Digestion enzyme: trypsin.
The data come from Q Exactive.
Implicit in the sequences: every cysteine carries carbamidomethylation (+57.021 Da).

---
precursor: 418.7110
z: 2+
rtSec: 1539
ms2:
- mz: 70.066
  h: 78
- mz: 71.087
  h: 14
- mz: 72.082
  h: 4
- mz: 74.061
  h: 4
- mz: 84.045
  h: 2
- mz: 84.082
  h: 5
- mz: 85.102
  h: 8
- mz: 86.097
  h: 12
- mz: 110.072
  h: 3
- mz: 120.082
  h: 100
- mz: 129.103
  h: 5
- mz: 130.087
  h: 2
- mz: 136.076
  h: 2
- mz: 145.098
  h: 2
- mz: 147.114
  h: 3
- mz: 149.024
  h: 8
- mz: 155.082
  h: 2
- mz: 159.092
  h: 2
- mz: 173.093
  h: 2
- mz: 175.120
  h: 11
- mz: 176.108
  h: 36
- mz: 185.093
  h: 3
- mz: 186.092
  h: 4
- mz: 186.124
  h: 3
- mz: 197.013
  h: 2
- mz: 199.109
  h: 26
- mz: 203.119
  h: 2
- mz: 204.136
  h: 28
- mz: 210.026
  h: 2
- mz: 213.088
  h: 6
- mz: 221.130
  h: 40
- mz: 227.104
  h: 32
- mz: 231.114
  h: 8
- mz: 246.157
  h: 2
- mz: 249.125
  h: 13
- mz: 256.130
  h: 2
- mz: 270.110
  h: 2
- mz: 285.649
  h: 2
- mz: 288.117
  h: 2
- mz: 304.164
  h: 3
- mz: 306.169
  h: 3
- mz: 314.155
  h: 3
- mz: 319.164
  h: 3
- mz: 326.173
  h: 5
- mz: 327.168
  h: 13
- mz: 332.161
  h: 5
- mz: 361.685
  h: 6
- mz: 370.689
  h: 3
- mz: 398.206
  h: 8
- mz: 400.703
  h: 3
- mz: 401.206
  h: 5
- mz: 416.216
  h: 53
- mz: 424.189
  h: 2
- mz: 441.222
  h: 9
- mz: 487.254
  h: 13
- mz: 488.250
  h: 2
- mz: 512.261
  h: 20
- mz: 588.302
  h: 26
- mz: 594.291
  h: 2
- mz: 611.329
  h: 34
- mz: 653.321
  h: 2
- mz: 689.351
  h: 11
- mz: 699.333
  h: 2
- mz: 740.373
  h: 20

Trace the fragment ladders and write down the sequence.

The precursor ion (m/z 418.7110, charge 2+) has a neutral mass of 835.407 Da.

Series: y; read from: C-terminus; start: water plus a proton (19.018):
y1 147.114: +128.096 = K
y2 204.136: +57.022 = G
y3 319.164: +115.028 = D
y4 416.216: +97.052 = P
y5 487.254: +71.038 = A
y6 588.302: +101.048 = T
y7 689.351: +101.049 = T
How far from the last y ion to MH+? 147.06 = F

The matched sequence, FTTAPDGK, has a theoretical mass of 835.408 Da.

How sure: 0.99
Marked peaks: F immonium at 120.08, P immonium at 70.07, y4 at 416.22, a2 at 221.13, y2 at 204.14, y6 at 588.30, b2 at 249.13, y5 at 487.25, y7 at 689.35, b2-H2O at 231.11, y4-H2O at 398.21, internal PD at 213.09, K-NH3 immonium at 84.08, b3-H2O at 332.16, y1-H2O at 129.10, T immonium at 74.06, y2-H2O at 186.12, y1 at 147.11, y3 at 319.16, internal PD-CO at 185.09, internal PDG at 270.11, internal TA at 173.09, internal TA-CO at 145.10, y1-NH3 at 130.09, internal TA-H2O at 155.08, y6-H2O++ at 285.65